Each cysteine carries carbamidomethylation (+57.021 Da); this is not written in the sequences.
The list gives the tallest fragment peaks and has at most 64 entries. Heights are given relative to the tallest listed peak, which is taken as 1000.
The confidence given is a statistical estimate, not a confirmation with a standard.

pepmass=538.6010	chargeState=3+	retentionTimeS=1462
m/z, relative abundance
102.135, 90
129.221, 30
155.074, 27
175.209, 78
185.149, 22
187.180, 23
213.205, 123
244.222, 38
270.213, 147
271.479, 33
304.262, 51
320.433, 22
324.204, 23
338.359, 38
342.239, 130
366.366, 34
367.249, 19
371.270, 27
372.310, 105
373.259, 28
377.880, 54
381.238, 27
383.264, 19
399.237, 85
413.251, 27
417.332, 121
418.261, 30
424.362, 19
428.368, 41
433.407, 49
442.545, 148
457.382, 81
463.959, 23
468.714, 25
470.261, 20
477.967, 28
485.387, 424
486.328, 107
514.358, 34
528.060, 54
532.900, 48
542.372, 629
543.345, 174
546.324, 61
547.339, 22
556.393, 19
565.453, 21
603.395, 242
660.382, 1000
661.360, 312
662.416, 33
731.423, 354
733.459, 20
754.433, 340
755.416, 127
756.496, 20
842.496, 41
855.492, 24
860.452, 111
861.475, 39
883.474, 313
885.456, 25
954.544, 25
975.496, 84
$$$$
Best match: RGSALGPDEAGGELER (0.60)
Measured neutral mass: 1612.781 Da
Marked peaks:
ion	m/z
y3-H2O+	399.24

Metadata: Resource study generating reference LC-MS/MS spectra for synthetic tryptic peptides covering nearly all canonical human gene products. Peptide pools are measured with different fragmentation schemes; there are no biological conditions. Sample conditions: run type: standard. Fragment ions were generated by HCD. The sample consists of synthetic peptides.